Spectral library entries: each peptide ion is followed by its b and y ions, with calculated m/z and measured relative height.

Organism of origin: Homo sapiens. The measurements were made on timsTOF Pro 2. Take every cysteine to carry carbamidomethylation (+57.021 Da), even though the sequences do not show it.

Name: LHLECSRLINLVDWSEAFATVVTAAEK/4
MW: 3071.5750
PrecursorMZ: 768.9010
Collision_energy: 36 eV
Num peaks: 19
251.150 76 b2
347.193 76 y3
519.277 47 y5
618.346 100 y6
675.372 63 b11^2+
717.414 34 y7
724.906 64 b12^2+
740.340 28 b6
782.419 45 b13^2+
818.462 52 y8
889.499 89 y9
975.994 32 y18^2+
983.496 67 b16^2+
1019.015 45 b17^2+
1036.567 29 y10
1092.549 35 b18^2+
1107.604 33 y11
1563.831 22 b13
1624.785 26 y15

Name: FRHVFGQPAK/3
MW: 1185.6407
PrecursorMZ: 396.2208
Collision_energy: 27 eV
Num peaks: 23
218.150 10 y2
221.121 7 b3^2+
222.134 4 y4^2+
270.656 10 b4^2+
304.177 40 b2
315.203 58 y3
324.179 7 y6^2+
344.190 10 b5^2+
372.701 7 b6^2+
436.730 23 b7^2+
441.236 100 b3
442.243 35 y8^2+
443.261 7 y4
485.256 6 b8^2+
500.283 46 y5
520.293 6 y9^2+
540.304 20 b4
647.351 17 y6
687.373 6 b5
744.394 49 b6
746.420 8 y7
872.453 11 b7
883.478 3 y8

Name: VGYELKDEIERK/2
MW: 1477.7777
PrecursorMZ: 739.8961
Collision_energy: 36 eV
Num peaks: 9
432.257 75 y3
562.287 7 b5
674.383 95 y5
789.410 100 y6
805.409 57 b7
917.505 84 y7
1030.589 71 y8
1159.632 17 y9
1176.578 28 b10

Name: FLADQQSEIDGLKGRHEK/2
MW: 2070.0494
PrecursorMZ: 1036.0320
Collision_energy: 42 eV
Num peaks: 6
626.337 69 y5
919.416 100 b8
924.537 43 y8
1032.500 73 b9
1039.564 50 y9
1147.527 39 b10

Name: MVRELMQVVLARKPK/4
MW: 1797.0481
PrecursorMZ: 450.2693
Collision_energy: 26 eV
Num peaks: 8
387.217 26 b3
516.260 85 b4
585.363 84 y10^2+
599.399 56 y5
629.344 20 b5
712.483 73 y6
760.384 100 b6
888.443 51 b7

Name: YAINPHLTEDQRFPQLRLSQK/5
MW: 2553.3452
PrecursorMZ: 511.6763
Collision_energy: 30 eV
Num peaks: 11
235.108 31 b2
462.235 52 b4
485.296 63 y8^2+
559.287 24 b5
636.880 45 y10^2+
700.910 67 y11^2+
809.430 67 b7
873.468 100 y14^2+
930.010 43 y15^2+
969.584 40 y8
998.540 50 y16^2+

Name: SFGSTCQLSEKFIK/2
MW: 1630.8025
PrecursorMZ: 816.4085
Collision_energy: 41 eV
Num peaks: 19
292.129 26 b3
379.161 96 b4
407.265 68 y3
480.209 47 b5
535.360 64 y4
640.240 100 b6
664.403 21 y5
751.435 73 y6
768.298 88 b7
864.519 85 y7
881.382 56 b8
992.578 36 y8
1097.457 80 b10
1152.608 8 y9
1225.552 48 b11
1253.656 88 y10
1340.688 28 y11
1397.709 59 y12
1485.704 53 b13

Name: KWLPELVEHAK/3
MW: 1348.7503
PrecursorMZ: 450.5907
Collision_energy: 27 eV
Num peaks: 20
218.150 62 y2
292.164 65 y5^2+
315.182 45 b2
348.706 53 y6^2+
355.209 84 y3
428.266 33 b3
461.753 68 y8^2+
484.251 71 y4
498.282 19 b8^2+
518.295 57 y9^2+
525.318 27 b4
583.320 100 y5
611.335 40 y10^2+
654.361 99 b5
696.404 80 y6
767.445 36 b6
825.446 48 y7
866.513 47 b7
922.499 14 y8
995.556 39 b8

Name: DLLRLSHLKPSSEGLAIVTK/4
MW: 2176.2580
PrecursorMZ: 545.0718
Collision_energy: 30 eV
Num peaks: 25
248.160 79 y2
347.229 33 y3
418.243 52 b7^2+
460.313 100 y4
474.785 68 b8^2+
498.303 8 b4
531.350 49 y5
538.832 57 b9^2+
611.388 28 b5
615.359 55 y12^2+
630.875 35 b11^2+
644.434 28 y6
674.391 62 b12^2+
698.420 36 b6
701.456 97 y7
738.912 19 b13^2+
740.430 51 y14^2+
767.423 66 b14^2+
823.965 60 b15^2+
830.498 63 y8
835.478 36 b7
859.483 58 b16^2+
948.562 53 b8
1076.657 35 b9
1101.615 26 y11

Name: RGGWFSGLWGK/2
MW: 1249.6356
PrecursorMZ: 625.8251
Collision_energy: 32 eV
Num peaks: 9
390.214 72 y3
503.298 50 y4
647.351 89 y6
691.331 41 b6
748.353 54 b7
861.437 100 b8
1047.516 46 b9
1094.542 27 y10
1104.537 57 b10

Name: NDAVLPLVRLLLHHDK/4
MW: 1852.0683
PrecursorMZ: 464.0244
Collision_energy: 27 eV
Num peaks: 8
399.199 44 y3
536.258 62 y4
565.843 100 y9^2+
622.385 63 y10^2+
649.342 68 y5
670.912 43 y11^2+
727.454 55 y12^2+
727.946 53 b13^2+

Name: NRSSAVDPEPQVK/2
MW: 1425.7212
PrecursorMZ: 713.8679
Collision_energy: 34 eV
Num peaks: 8
374.240 82 y3
471.293 70 y4
516.253 63 b5
697.388 66 y6
730.348 100 b7
956.443 55 b9
1053.496 62 b10
1181.555 48 b11